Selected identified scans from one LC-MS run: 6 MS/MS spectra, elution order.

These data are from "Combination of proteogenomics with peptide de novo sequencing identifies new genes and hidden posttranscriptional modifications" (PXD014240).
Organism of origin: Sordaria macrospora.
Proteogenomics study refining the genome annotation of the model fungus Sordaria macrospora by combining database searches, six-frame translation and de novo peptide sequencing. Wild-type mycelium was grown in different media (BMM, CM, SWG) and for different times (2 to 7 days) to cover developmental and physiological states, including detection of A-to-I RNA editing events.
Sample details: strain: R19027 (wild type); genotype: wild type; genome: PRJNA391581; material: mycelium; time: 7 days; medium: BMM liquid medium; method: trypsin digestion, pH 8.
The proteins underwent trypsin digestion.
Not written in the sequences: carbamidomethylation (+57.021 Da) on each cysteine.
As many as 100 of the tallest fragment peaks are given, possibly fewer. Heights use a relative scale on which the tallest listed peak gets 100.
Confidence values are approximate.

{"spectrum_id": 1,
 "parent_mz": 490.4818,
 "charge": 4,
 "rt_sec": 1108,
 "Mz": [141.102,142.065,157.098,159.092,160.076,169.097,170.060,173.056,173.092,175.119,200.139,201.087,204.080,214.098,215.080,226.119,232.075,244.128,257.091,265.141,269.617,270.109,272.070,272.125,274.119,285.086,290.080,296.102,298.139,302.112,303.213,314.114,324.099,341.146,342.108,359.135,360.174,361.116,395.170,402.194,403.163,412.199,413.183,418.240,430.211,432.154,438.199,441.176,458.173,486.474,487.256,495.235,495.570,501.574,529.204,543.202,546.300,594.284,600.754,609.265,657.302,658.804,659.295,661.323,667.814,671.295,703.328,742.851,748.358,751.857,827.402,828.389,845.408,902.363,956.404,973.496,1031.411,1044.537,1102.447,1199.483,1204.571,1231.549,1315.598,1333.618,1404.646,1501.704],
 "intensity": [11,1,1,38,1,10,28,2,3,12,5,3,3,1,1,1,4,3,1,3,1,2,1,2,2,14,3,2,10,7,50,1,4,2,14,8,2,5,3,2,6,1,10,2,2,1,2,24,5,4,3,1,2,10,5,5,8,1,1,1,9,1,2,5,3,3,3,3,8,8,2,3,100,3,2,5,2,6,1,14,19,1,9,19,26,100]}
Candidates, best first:
#1 WDGVPAECAKPSDQDKR [99%]
Calculated monoisotopic mass: 1957.8952 Da | Mass error: +1.5 ppm | Share of listed intensity explained: 74%
Ions assigned: 141.102 int PA-CO, 157.098 int GV, 159.092 immonium W, 169.097 int PA, 173.056 int DG, 173.092 int AE-CO, 175.119 y1, 200.139 int AK, 201.087 int AE, 204.080 int CA-CO, 232.075 int CA, 244.128 int DK, 265.141 y4-NH3^2+, 272.070 int EC-H2O, 272.125 int DGV, 274.119 a2, 290.080 int EC, 298.139 int PAE, 302.112 b2, 303.213 y2, 359.135 b3, 361.116 int AEC, 402.194 y10^3+, 418.240 y3, 432.154 int AECA, 458.173 int PAEC, 487.256 y8^2+, 529.204 int PAECA, 543.202 int PSDQD, 546.300 y4, 657.302 int PAECAK, 658.804 y11-NH3^2+, 661.323 y5, 671.295 int PSDQDK, 748.358 y6, 827.402 y7-H2O, 828.389 y7-NH3, 845.408 y7, 973.496 y8, 1044.537 y9, 1204.571 y10, 1315.598 y11-H2O, 1333.618 y11, 1404.646 y12, 1501.704 y13

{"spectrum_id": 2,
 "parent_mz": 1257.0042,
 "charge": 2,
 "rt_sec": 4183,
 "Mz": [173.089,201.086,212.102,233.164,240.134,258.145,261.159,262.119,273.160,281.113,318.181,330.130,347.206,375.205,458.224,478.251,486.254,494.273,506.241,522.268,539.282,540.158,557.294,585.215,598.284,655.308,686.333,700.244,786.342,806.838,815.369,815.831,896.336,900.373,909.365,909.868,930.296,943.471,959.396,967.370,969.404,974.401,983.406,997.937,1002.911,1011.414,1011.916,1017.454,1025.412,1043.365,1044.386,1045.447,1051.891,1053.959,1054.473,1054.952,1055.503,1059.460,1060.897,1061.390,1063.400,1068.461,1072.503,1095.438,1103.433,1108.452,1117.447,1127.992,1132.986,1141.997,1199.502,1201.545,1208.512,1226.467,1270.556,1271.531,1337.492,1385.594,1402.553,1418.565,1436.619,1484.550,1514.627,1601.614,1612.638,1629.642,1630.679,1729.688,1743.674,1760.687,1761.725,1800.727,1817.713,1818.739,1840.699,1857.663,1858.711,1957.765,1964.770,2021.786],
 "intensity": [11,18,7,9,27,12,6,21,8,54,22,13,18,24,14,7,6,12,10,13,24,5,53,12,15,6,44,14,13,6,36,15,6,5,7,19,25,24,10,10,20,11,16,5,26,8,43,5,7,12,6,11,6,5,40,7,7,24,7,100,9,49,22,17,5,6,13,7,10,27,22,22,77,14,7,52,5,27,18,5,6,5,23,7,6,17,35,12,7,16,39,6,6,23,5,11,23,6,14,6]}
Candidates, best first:
#1 YAAEM[Oxidation]NEAAQM[Oxidation]PLPNEEDDDDL [90%]
Calculated monoisotopic mass: 2511.9894 Da | Mass error: +1.8 ppm | Share of listed intensity explained: 13%
Ions assigned: 896.336 b8, 967.370 b9, 1043.365 y9-H2O, 1061.390 y9, 1095.438 b10, 1271.531 y11, 1418.565 y12, 1800.727 y16-NH3, 1817.713 y16

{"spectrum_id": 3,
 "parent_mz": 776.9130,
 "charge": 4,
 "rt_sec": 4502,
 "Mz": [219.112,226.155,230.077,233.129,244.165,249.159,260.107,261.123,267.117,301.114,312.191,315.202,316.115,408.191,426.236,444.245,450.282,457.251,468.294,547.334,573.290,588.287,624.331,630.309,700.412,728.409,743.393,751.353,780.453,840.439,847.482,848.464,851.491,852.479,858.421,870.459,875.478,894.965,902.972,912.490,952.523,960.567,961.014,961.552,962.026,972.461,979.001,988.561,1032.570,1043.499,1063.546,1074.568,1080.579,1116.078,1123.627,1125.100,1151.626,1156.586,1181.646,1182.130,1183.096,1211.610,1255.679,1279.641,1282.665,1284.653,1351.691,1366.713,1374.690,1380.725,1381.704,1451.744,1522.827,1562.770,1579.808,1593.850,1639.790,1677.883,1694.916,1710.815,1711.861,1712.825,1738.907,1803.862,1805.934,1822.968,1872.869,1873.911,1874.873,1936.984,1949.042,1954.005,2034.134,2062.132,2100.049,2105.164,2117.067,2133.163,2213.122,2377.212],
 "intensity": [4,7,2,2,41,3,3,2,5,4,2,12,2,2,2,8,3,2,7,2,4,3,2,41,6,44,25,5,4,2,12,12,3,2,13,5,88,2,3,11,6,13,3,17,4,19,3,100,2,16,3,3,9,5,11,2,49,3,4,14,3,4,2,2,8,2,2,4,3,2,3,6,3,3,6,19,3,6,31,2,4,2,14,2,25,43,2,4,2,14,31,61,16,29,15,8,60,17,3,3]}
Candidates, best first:
#1 RPLTPYFLYMQTARPIIANDLGEEAPK [99%]
Calculated monoisotopic mass: 3103.6165 Da | Mass error: +2.1 ppm | Share of listed intensity explained: 83%
Ions assigned: 226.155 y2-H2O, 230.077 int ND, 233.129 int PY-CO, 244.165 y2, 260.107 int MQ, 261.123 int PY, 301.114 int AND, 312.191 int PLT, 315.202 y3, 316.115 int GEE, 408.191 int PYF, 426.236 y4-H2O, 444.245 y4, 450.282 b4-H2O, 457.251 int QTAR, 468.294 b4, 547.334 b5-H2O, 573.290 y5, 624.331 int PIIAND, 630.309 y6, 700.412 a6, 728.409 b6, 743.393 y7, 847.482 a7, 858.421 y8, 875.478 b7, 902.972 y17-H2O^2+, 960.567 a8, 972.461 y9, 988.561 b8, 1043.499 y10, 1123.627 a9, 1151.626 b9, 1156.586 y11, 1282.665 b10, 1366.713 y13, 1522.827 y14, 1593.850 y15, 1677.883 y16-NH3, 1694.916 y16, 1738.907 b14, 1805.934 y17-NH3, 1822.968 y17, 1936.984 y18-NH3, 1949.042 b16, 1954.005 y18, 2034.134 a17, 2062.132 b17, 2100.049 y19-NH3, 2105.164 a18, 2117.067 y19, 2133.163 b18, 2213.122 y20-NH3, 2377.212 y21

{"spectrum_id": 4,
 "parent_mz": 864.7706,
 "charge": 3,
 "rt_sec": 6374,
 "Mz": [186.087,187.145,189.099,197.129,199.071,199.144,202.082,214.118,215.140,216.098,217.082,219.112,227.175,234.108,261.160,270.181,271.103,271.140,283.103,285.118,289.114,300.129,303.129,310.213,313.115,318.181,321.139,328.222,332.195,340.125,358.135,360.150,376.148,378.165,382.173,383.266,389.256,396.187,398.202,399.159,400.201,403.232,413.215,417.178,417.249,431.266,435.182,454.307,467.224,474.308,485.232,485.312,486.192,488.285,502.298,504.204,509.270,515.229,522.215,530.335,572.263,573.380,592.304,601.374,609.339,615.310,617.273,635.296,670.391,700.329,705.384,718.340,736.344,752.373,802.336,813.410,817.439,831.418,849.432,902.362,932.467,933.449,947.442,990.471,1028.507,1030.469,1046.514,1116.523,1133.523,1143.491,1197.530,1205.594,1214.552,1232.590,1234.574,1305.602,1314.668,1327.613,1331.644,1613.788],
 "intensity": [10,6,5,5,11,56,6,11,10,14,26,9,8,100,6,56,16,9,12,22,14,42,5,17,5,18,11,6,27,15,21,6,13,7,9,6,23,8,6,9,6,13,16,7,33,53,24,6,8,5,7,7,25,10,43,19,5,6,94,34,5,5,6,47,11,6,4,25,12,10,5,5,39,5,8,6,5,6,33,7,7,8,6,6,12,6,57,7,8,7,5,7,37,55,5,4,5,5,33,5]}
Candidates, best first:
#1 VVAFLASEDGGWVNGQIITISGGSSQ [99%]
Calculated monoisotopic mass: 2591.2867 Da | Mass error: +1.2 ppm | Share of listed intensity explained: 70%
Ions assigned: 186.087 int GQ, 187.145 int IT-CO, 197.129 int IT-H2O, 199.144 b2, 202.082 int SGG, 214.118 int VN, 215.140 int IT, 216.098 y2-H2O, 217.082 y2-NH3, 219.112 int AF, 227.175 int II, 234.108 y2, 261.160 int FL, 270.181 b3, 271.140 int VNG, 289.114 int SGGS, 300.129 int NGQ, 303.129 y3-H2O, 310.213 int IIT-H2O, 318.181 int VAF, 321.139 y3, 328.222 int IIT, 332.195 int AFL, 360.150 y4-H2O, 378.165 y4, 389.256 a4, 403.232 int AFLA, 413.215 int NGQI, 417.178 y5-H2O, 417.249 b4, 431.266 int VAFL, 435.182 y5, 504.204 y6-H2O, 522.215 y6, 530.335 b5, 601.374 b6, 635.296 y7, 670.391 b7-H2O, 718.340 y8-H2O, 736.344 y8, 817.439 b8, 831.418 y9-H2O, 849.432 y9, 932.467 b9, 1028.507 b11-H2O, 1046.514 b11, 1232.590 b12, 1331.644 b13

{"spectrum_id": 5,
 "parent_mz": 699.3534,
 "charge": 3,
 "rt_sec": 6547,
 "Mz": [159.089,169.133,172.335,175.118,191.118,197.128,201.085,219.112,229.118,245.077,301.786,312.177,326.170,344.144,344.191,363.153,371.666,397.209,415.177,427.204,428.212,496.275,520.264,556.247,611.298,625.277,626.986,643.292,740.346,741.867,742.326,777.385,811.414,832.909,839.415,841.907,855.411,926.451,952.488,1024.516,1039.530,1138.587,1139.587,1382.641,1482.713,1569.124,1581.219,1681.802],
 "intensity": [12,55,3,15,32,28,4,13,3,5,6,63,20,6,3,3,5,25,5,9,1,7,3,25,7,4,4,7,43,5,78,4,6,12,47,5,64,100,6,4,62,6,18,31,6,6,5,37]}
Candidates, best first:
#1 FAPVEAVDEVIALWEDHR [99%]
Calculated monoisotopic mass: 2095.0375 Da | Mass error: +0.4 ppm | Share of listed intensity explained: 76%
Ions assigned: 159.089 immonium W, 169.133 int PV-CO, 175.118 y1, 191.118 a2, 197.128 int PV, 201.085 int EA, 219.112 b2, 229.118 int VE, 245.077 int DE, 312.177 y2, 326.170 int PVE, 344.144 int VDE, 363.153 y5-NH3^2+, 371.666 y5^2+, 397.209 int APVE, 427.204 y3, 428.212 y6^2+, 496.275 int PVEAV, 520.264 y8^2+, 556.247 y4, 611.298 int PVEAVD, 742.326 y5, 832.909 y14-NH3^2+, 855.411 y6, 926.451 y7, 1039.530 y8, 1138.587 y9, 1681.802 y14

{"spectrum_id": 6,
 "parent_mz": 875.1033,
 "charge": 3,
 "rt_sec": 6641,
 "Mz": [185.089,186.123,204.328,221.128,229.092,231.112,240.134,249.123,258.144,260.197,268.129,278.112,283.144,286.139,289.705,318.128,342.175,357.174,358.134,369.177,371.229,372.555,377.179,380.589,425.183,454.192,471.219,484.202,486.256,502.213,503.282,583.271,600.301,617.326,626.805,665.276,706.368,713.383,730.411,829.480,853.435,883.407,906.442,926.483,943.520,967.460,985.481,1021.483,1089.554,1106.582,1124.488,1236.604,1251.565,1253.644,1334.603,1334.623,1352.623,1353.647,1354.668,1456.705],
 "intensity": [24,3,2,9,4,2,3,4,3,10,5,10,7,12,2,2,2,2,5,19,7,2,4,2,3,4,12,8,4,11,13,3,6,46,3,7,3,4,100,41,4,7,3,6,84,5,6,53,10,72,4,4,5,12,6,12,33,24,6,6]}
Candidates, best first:
#1 [Acetyl]-AATTDYKLDFTTFYNVINNELK [99%]
Calculated monoisotopic mass: 2622.2853 Da | Mass error: +1.0 ppm | Share of listed intensity explained: 84%
Ions assigned: 185.089 b2, 221.128 int FT-CO, 229.092 int NN, 231.112 int FT-H2O, 249.123 int FT, 258.144 a3, 260.197 y2, 268.129 b3-H2O, 278.112 int YN, 286.139 b3, 318.128 int TTD, 342.175 int INN, 357.174 int NEL, 358.134 int NNE, 369.177 b4-H2O, 371.229 y3-H2O, 377.179 int YNV, 425.183 int FYN, 471.219 int INNE, 484.202 b5-H2O, 486.256 y4-NH3, 502.213 b5, 503.282 y4, 600.301 y5-NH3, 617.326 y5, 665.276 b6, 713.383 y6-NH3, 730.411 y6, 829.480 y7, 926.483 y8-NH3, 943.520 y8, 1021.483 b9, 1089.554 y9-NH3, 1106.582 y9, 1253.644 y10, 1352.623 b12-H2O